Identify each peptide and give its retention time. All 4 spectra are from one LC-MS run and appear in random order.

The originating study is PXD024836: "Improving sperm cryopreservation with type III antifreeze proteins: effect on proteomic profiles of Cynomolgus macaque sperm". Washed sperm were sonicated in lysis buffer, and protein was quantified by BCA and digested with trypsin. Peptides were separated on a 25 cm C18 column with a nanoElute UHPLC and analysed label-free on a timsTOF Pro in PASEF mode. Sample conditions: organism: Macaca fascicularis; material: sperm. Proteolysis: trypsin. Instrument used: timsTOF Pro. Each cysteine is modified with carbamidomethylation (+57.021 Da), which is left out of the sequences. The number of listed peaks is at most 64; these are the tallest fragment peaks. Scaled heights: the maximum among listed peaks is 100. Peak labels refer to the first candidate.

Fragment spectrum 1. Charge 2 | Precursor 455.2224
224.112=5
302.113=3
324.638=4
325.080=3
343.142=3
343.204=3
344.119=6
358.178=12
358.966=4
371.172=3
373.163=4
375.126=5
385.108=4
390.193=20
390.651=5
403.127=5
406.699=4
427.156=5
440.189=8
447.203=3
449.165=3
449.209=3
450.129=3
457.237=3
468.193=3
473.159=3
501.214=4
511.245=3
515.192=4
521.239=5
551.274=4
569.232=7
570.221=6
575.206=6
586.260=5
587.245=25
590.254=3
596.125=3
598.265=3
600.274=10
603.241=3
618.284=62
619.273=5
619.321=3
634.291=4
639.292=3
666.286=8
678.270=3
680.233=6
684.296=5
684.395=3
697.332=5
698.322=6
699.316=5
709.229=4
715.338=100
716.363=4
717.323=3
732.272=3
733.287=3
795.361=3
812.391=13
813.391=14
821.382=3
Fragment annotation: y3 390.193 | y4 521.239 | y5 618.284 | y6 715.338 | y6^2 358.178 | y7 812.391 | y7^2 406.699 | b6 634.291 | y3-17 373.163 | y5-18 600.274 | y6-18 697.332 | y6-17 698.322 | y7-17 795.361 | internal PMN 343.142 | internal PPMNE 569.232 | internal PPPMNE 666.286
Putative peptide: PPPPMNEK
Confidence: 0.99
Eluted at 38.4 min

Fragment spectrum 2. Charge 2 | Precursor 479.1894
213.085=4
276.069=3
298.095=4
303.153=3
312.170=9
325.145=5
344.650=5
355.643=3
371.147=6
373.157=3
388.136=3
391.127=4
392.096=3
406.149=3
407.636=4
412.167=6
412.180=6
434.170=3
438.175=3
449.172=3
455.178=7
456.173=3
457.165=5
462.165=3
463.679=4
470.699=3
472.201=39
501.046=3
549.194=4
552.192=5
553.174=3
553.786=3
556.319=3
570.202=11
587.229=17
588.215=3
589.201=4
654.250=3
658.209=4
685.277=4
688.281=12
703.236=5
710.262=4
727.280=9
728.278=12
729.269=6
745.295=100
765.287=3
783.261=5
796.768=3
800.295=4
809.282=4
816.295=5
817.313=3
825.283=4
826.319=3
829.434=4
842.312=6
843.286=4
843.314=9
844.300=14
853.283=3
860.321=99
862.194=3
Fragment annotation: y2 312.170 | y3 472.201 | y4 587.229 | y5 688.281 | y5^2 344.650 | y6 745.295 | y6^2 373.157 | y7 860.321 | b2 213.085 | b4 371.147 | b7 783.261 | y3-17 455.178 | y4-17 570.202 | y6-18 727.280 | y6-17 728.278 | y7-18 842.312 | y7-17 843.314 | internal CH 298.095
Putative peptide: PDGTDCHR
Confidence: 0.99
Eluted at 29.9 min

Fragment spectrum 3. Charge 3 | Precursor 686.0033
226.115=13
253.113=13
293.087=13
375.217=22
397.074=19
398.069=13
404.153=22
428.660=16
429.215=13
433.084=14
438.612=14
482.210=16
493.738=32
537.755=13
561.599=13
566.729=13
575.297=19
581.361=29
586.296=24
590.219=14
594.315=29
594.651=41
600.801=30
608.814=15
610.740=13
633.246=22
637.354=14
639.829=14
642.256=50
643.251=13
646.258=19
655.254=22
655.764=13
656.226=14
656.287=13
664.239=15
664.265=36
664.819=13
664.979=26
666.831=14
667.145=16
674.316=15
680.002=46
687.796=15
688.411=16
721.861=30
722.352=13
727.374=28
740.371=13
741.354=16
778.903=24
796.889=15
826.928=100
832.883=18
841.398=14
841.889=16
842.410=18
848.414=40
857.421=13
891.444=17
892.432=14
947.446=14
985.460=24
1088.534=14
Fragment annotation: y3 375.217 | y5 575.297 | y7 848.414 | y8 985.460 | y10^2 600.801 | y12^2 721.861 | y14^2 826.928 | y15^3 594.315 | b3 404.153 | b6 727.374 | b12^2 741.354 | b14^2 841.398 | b14-17^2 832.883 | p-18^3 680.002 | internal HCIA 482.210 | internal PLLEK 581.361 | y15^3 M+1 594.651
Putative peptide: CDKPLLEKSHCIAEVEK
Confidence: 0.99
Eluted at 27.5 min

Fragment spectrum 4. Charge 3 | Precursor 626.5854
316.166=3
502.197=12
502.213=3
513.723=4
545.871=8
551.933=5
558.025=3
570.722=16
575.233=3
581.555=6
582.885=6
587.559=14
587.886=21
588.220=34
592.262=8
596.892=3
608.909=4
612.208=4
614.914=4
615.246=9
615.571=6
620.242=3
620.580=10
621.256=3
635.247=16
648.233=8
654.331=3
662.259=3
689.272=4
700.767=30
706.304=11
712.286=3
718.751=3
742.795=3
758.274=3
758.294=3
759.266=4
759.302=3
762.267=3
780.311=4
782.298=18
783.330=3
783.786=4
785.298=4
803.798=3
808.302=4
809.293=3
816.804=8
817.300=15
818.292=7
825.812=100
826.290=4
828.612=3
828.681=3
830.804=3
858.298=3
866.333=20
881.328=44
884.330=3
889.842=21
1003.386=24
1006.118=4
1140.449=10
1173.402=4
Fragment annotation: y5 592.262 | y6 706.304 | y7 866.333 | y8 1003.386 | y8^2 502.197 | y9 1140.449 | y9^2 570.722 | y10^2 635.247 | y12^2 782.298 | y13^2 825.812 | y14^2 889.842 | b11^2 700.767 | y5-17 575.233 | y6-17 689.272 | y13-18^2 816.804 | y13-17^2 817.300 | y14-17^2 881.328 | p-18^3 620.580
Putative peptide: VQSYMEHHCNNSTDR
Confidence: 0.99
Eluted at 30.8 min